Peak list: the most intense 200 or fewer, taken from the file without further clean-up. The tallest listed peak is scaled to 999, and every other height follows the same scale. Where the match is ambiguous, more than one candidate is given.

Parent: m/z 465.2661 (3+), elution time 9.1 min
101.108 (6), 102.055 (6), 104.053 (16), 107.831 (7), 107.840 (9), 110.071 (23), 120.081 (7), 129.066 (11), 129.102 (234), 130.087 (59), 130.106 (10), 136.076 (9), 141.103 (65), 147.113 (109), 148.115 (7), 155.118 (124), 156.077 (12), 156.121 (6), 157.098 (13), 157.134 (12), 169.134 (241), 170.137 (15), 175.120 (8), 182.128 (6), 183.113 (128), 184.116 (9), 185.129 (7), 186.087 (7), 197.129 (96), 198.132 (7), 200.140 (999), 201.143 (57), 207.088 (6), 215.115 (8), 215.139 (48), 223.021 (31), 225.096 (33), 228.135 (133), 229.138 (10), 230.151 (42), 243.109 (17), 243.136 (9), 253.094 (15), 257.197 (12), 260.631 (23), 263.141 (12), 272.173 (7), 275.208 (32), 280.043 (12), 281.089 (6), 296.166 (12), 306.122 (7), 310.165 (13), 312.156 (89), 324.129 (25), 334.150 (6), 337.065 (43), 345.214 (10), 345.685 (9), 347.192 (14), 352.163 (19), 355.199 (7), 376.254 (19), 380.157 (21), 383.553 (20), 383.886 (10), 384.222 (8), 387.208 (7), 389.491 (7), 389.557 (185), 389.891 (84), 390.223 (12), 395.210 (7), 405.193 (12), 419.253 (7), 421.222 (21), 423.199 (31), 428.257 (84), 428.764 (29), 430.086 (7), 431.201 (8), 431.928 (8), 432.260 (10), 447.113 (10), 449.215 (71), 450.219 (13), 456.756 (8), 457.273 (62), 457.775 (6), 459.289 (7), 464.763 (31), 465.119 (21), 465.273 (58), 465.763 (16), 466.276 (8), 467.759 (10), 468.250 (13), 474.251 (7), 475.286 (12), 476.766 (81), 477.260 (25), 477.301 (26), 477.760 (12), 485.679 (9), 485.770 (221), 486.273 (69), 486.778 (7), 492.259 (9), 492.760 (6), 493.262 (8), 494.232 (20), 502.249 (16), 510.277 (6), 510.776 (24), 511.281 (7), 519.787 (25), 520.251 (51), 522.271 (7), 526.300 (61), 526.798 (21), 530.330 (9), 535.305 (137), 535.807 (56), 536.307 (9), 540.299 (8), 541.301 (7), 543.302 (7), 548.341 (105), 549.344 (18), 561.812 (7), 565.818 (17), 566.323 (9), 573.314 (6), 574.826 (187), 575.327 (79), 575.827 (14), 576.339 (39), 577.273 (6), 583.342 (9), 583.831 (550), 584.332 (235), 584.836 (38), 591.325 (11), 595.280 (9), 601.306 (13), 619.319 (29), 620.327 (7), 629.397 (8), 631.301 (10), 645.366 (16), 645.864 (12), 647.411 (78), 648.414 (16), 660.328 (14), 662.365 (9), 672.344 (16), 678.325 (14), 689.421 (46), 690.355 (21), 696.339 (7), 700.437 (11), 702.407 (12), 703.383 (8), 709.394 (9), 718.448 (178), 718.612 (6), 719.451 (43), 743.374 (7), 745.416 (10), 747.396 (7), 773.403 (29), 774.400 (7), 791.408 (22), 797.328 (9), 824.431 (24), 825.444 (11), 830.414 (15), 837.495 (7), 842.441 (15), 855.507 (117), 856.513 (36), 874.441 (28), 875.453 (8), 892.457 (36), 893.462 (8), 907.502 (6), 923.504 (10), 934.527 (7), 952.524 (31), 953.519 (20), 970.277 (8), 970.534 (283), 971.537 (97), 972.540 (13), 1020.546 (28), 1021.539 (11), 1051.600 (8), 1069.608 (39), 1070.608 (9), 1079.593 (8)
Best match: NIPVN[+0.9840]HAVATTKK, 99%
PTMs: deamidation on N5 | Molecular formula: C61H104N18O19 | Monoisotopic mass: 1392.7725 Da | Mass error: +2.8 ppm | Intensity explained: 74% | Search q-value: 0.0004 | Protein match: Methyl-coenzyme M reductase subunit beta (mcrB, Q6LWZ9) | Species: Methanococcus maripaludis | Stretches of unproven order: N1-I2
Fragment annotation: imm K = 101.108; imm H = 110.071; y1-H2O = 129.102; y1-NH3 = 130.087; y1-H2O iso1 = 130.106; y1 = 147.113; y1 iso1 = 148.115; int PV-CO = 169.134; int PV-CO iso1 = 170.137; int PV = 197.129; int PV iso1 = 198.132; a2 = 200.140; a2 iso1 = 201.143; b2 = 228.135; b2 iso1 = 229.138; y4-H2O++ = 230.151; int N[+0.9840]H = 253.094; y2-H2O = 257.197; y2 = 275.208; int PVN[+0.9840] = 312.156; int N[+0.9840]HA = 324.129; int VN[+0.9840]H = 352.163; y3 = 376.254; y11+++ = 389.557; y11+++ iso1 = 389.891; y11+++ iso2 = 390.223; y8-H2O++ = 419.253; int VN[+0.9840]HA = 423.199; y8++ = 428.257; int PVN[+0.9840]H = 449.215; int PVN[+0.9840]H iso1 = 450.219; y4-H2O = 459.289; y9-H2O++ = 476.766; y9-NH3++ = 477.260; y4 = 477.301; y9-NH3++ iso1 = 477.760; y9++ = 485.770; y9++ iso1 = 486.273; y9++ iso2 = 486.778; int PVN[+0.9840]HA = 520.251; y10-H2O++ = 526.300; y10-H2O++ iso1 = 526.798; y5-H2O = 530.330; y10++ = 535.305; y10++ iso1 = 535.807; y10++ iso2 = 536.307; y5 = 548.341; y5 iso1 = 549.344; y11-H2O++ = 574.826; y11-H2O++ iso1 = 575.327; y11-H2O++ iso2 = 575.827; y11++ = 583.831; y11++ iso1 = 584.332; y11++ iso2 = 584.836; int PVN[+0.9840]HAV = 619.319; int PVN[+0.9840]HAV iso1 = 620.327; y6-H2O = 629.397; y6 = 647.411; y6 iso1 = 648.414; y7-H2O = 700.437; y7 = 718.448; y7 iso1 = 719.451; y8-H2O = 837.495; y8 = 855.507; y8 iso1 = 856.513; y9-H2O = 952.524; y9-H2O iso1 = 953.519; y9 = 970.534; y9 iso1 = 971.537; y9 iso2 = 972.540; y10-H2O = 1051.600; y10 = 1069.608; y10 iso1 = 1070.608

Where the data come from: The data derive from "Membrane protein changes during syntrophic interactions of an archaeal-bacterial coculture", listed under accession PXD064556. Species listed for the study: Nitratidesulfovibrio vulgaris str. Hildenborough and Methanococcus maripaludis S2. Sample conditions: treatment: monoculture; material: whole cells; medium: CCMA medium, anaerobic, 37 °C; time: stationary phase. The protein sample was treated with trypsin for digestion. Instrument = Orbitrap Exploris 480; fragmentation = HCD.